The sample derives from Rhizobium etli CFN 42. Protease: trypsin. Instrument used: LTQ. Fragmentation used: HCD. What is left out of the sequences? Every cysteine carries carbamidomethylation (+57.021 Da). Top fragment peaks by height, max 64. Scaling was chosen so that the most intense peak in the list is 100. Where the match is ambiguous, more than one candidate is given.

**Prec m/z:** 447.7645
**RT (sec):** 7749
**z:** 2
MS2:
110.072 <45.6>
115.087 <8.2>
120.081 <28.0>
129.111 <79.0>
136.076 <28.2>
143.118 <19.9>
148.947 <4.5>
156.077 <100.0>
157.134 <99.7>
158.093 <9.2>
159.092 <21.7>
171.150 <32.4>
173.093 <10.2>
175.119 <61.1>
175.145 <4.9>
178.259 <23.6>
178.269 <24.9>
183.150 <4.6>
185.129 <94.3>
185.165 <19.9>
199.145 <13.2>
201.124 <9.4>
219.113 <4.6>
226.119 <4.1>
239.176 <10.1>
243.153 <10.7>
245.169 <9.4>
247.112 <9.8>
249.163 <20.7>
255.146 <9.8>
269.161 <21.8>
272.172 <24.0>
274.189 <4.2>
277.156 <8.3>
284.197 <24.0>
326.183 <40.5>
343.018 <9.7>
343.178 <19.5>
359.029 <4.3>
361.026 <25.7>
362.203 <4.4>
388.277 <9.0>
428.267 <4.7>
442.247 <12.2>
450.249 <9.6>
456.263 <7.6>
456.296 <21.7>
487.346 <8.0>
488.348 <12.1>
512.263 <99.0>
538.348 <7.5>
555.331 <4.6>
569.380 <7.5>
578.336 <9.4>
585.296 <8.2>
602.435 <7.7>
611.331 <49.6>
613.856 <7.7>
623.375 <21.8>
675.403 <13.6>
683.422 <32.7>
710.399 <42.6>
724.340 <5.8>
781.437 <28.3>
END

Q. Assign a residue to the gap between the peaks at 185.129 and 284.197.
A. The gap comes to 99.068. The residue that fits is valine (V), residue mass 99.068.

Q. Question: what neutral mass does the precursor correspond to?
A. First m/z − 1.00728, then × 2: 893.514 Da.

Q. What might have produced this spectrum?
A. LAVVWGLH
Chance of being right: 99%
Next best: none found

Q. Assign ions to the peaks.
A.
110.072 immonium H
156.077 y1
157.134 a2
159.092 immonium W
171.150 int VV-CO
185.129 b2
199.145 int VV
269.161 y2
284.197 b3
326.183 y3
343.178 int VWG
442.247 int VVWG
456.263 int AVVW
512.263 y4
611.331 y5
710.399 y6
781.437 y7

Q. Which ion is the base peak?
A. It is y1 at m/z 156.077: the last residue (H), charge 1+.